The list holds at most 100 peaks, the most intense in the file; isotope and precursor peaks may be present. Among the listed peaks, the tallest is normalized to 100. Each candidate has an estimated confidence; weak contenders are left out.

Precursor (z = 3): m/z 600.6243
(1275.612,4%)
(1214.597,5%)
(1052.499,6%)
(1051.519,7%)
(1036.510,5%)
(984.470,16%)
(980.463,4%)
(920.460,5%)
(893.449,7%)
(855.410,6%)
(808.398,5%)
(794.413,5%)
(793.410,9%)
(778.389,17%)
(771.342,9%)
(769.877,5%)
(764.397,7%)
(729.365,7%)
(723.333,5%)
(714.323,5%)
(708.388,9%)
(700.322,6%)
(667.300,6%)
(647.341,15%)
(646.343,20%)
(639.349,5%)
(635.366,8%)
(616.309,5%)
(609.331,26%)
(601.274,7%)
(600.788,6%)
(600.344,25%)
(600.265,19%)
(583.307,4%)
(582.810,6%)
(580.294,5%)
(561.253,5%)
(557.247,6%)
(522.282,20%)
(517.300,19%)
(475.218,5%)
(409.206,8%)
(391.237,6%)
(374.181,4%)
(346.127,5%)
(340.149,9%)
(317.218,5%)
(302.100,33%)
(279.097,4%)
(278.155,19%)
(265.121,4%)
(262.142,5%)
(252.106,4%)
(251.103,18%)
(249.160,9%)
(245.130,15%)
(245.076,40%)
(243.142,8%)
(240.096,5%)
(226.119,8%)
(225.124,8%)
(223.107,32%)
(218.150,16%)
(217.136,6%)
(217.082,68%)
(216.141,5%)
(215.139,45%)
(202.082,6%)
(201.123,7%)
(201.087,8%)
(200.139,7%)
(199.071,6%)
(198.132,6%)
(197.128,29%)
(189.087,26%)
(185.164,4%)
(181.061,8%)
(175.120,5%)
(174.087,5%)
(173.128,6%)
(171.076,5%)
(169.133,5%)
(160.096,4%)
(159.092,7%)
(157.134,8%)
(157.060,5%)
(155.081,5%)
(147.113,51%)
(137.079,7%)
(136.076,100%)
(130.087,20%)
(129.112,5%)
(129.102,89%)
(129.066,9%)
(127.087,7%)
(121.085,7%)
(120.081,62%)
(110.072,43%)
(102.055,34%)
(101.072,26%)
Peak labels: 136.076 immonium Y, 129.102 y1-H2O, 217.082 a2, 147.113 y1, 245.076 b2, 102.055 immonium E, 522.282 y4, 130.087 y1-NH3, 278.155 y2, 778.389 y13^2, 635.366 y5, 893.449 y7, 1051.519 y9, 137.079 immonium Y+i, 764.397 y6, 391.237 y3, 1214.597 y10, 769.877 y13-NH3^2
ID: DEVNKYSAEELMIMK - almost certain
Modifications: none
Formula: C77H126N18O27S2
Mass error: +1.6 ppm
Share of listed intensity explained: 37%
Backbone bonds with an ion: 10 of 14
Protein match: Probable U3 small nucleolar RNA-associated protein 11 (At3g60360, Q9M223)
Location: 81-95
Protein's organism: Arabidopsis thaliana
Order taken from the database: D1-E2, V3-K5, S7-A8
Further peaks fit a co-eluting peptide: ELDYLKNQFEAEVAK, 3+, precursor 599.64. Ions: 218.150 y2, 317.218 y3, 517.300 y5, 646.343 y6, 793.410 y7

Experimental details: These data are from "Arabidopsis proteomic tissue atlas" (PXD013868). This sample is of Arabidopsis thaliana origin. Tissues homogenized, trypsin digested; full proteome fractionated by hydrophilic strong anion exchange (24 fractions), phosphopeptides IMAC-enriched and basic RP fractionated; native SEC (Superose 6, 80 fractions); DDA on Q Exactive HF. Experimental condition: strain: Columbia-0; genotype: wild type. The peptides come from proteins digested with trypsin. Mass spectrometer Q Exactive HF, fragmentation HCD.